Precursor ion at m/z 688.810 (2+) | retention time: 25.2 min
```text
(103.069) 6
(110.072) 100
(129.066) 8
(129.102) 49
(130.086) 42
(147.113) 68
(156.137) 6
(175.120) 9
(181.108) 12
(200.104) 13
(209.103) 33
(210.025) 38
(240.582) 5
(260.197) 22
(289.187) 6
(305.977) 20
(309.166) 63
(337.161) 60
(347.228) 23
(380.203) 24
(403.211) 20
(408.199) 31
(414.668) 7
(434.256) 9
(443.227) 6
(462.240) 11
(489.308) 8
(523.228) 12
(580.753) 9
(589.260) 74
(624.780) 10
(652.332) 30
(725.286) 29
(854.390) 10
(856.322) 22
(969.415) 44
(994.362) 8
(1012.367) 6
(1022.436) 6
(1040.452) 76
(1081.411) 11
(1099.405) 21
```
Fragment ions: 147.113 (y1), 260.197 (y2), 347.228 (y3), 434.256 (y4), 652.332 (y6), 854.390 (y8), 969.415 (y9), 1040.452 (y10), 589.260 (y11++), 624.780 (y12++), 129.066 (b2), 200.104 (b3), 337.161 (b4), 408.199 (b5), 523.228 (b6), 725.286 (b8), 856.322 (b9), 129.102 (y1-H2O), 130.086 (y1-NH3), 1022.436 (y10-H2O), 580.753 (y11-NH3++), 1012.367 (b11-H2O), 1099.405 (b12-H2O), 309.166 (a4), 380.203 (a5), 181.108 (AH-CO internal), 209.103 (AH internal), 110.072 (Imm-H)
Putative peptide: AGAHAN(deam)SDMSSSLK (near certain)
Modifications: deamidation on N6
Molecular formula: C54H89N17O23S
Calculated mass: 1375.6038 Da
Matched intensity: 85%
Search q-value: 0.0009
Protein's organism: Homo sapiens

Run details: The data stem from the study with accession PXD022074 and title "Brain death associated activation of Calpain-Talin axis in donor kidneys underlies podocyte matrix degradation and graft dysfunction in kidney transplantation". Sample species: Homo sapiens. Conditions of this sample: run type: fraction series; material: kidney cortex biopsy, pooled; fraction: gel slice 11. Peptides were generated by digestion with trypsin. Acquisition instrument: Q Exactive HF.